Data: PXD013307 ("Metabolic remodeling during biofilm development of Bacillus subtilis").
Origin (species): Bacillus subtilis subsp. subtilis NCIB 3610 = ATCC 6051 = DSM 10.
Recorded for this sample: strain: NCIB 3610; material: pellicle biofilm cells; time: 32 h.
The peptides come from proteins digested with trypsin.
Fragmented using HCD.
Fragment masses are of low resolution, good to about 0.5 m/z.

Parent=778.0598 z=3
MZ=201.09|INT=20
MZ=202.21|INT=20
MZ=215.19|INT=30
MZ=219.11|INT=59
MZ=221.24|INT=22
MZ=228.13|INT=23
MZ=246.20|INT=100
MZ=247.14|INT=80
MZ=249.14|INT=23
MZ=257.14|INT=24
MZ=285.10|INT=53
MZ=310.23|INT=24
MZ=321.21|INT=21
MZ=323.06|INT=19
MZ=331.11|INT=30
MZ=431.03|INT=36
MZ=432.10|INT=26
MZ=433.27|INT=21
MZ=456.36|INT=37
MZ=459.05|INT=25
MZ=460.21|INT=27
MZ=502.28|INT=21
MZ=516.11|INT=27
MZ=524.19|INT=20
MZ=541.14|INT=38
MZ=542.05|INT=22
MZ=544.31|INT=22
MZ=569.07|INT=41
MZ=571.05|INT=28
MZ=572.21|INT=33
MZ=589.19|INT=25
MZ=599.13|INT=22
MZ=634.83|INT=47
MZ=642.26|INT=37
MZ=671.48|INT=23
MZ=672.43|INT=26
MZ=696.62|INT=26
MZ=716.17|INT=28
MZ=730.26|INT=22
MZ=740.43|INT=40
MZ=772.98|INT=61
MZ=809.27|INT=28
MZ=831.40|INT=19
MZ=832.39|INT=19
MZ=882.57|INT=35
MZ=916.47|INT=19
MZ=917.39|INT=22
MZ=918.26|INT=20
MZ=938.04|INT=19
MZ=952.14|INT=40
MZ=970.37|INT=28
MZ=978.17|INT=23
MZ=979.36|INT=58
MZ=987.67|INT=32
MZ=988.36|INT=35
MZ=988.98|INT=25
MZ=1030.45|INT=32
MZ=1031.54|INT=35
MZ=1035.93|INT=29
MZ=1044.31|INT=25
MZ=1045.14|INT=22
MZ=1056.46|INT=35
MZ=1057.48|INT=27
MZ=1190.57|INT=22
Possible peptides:
  DMGQHFSNLITIDRDETIVK: confident, 99%
Modified residues: none
Chemical formula: C100H162N28O34S
Theoretical neutral mass: 2331.1529 Da
Matched intensity: 29%
Cleavages seen: 10 of 19
Stretches of unproven order: D1-H5, S7-N8, T11-D13, R14-D15, V19-K20
Explained peaks: 246.20 y2; 460.21 y4; 589.19 y5; 431.03 y7²⁺; 809.27 y14²⁺; 882.57 y15²⁺; 569.07 b5; 285.10 b5²⁺; 716.17 b6; 917.39 b8; 1030.45 b9; 572.21 b10²⁺; 987.67 b17²⁺; 228.13 y2-H2O; 219.11 a2